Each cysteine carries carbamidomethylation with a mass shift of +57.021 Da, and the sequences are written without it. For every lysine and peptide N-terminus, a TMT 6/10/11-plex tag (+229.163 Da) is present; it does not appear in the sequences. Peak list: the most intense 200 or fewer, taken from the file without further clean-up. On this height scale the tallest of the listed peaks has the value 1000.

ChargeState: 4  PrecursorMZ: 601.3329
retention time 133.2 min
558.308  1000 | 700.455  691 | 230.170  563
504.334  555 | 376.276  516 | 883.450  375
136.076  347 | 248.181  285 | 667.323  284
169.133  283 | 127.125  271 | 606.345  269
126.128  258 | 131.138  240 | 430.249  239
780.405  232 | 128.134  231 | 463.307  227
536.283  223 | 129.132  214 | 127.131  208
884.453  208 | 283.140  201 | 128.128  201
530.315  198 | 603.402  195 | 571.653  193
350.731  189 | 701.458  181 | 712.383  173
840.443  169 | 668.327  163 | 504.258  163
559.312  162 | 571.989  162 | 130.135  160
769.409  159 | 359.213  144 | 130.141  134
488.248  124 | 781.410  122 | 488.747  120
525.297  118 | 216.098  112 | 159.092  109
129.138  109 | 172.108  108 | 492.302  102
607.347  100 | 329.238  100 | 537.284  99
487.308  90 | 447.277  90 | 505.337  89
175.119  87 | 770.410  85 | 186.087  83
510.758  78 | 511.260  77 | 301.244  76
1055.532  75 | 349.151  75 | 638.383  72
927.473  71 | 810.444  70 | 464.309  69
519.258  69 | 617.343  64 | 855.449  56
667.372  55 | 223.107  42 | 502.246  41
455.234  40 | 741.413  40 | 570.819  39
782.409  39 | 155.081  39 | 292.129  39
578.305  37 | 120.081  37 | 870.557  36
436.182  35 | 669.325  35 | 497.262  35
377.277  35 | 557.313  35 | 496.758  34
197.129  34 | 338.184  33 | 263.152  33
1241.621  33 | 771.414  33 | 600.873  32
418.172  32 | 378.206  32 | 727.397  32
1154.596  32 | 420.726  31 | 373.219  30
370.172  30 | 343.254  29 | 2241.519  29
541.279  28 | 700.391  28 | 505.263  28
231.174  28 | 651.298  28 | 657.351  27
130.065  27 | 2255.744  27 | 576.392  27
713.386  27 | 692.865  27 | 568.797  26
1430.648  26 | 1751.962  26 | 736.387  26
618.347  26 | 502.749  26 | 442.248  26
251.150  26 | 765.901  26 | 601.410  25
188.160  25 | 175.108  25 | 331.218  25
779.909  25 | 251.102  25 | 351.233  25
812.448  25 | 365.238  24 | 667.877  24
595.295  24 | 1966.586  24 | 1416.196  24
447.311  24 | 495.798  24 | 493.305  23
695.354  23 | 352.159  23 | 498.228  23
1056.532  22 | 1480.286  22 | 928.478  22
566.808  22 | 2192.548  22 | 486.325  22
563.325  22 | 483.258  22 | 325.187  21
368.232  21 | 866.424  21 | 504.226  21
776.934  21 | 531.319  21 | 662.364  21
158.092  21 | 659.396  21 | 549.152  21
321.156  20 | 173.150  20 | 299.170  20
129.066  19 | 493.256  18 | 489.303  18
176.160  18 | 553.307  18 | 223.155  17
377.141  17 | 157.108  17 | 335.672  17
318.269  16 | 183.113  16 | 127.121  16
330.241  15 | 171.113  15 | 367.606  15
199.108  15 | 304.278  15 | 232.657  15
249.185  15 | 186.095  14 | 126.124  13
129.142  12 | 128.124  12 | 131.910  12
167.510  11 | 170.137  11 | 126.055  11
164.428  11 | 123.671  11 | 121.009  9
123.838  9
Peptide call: EAQPGQSQVSYQGLPVQK - 99%
Elemental formula: C100[13C]8H174N26[15N]2O33
Calculated mass: 2401.3007 Da
Share of listed intensity explained: 56%
Order not shown by the fragments: P4-G5, Y11-Q12, G13-L14
Fragment matches: 126.124 -> reporter ion, 126.128 -> reporter ion, 127.121 -> reporter ion, 127.125 -> reporter ion, 127.131 -> reporter ion, 128.124 -> reporter ion, 128.128 -> reporter ion, 128.134 -> reporter ion, 129.132 -> reporter ion, 129.138 -> reporter ion, 129.142 -> reporter ion, 130.135 -> reporter ion, 130.141 -> reporter ion, 131.138 -> reporter ion, 136.076 -> Imm-Y, 155.081 -> internal-PG, 158.092 -> internal-GQ-CO, 169.133 -> internal-PV-CO, 170.137 -> internal-PV-CO iso1, 171.113 -> internal-GL, 186.087 -> internal-GQ, 197.129 -> internal-PV, 216.098 -> internal-QS, 223.107 -> internal-SY-CO, 230.170 -> whole tag, 231.174 -> whole tag iso1, 251.102 -> internal-SY, 283.140 -> internal-QPG, 292.129 -> internal-YQ, 299.170 -> internal-QGL, 325.187 -> internal-PVQ, 331.218 -> a1, 349.151 -> internal-YQG, 350.731 -> y4++, 351.233 -> y4++ iso1, 359.213 -> b1, 370.172 -> internal-PGQS, 376.276 -> y1, 377.277 -> y1 iso1, 430.249 -> b2, 436.182 -> internal-SYQG, 486.325 -> y2-H2O, 487.308 -> y2-NH3, 498.228 -> internal-PGQSQ, 504.334 -> y2, 505.337 -> y2 iso1, 530.315 -> a3, 531.319 -> a3 iso1, 541.279 -> b3-NH3, 558.308 -> b3, 559.312 -> b3 iso1, 603.402 -> y3, 695.354 -> b5-NH3, 700.455 -> y4, 701.458 -> y4 iso1, 712.383 -> b5, 713.386 -> b5 iso1, 812.448 -> a6, 840.443 -> b6, 870.557 -> y6, 927.473 -> b7, 928.478 -> b7 iso1, 1055.532 -> b8, 1056.532 -> b8 iso1, 1154.596 -> b9, 1241.621 -> b10

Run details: The sample material stems from Homo sapiens. The digest was prepared with trypsin. Spectra were acquired by HCD fragmentation; the instrument was Q Exactive.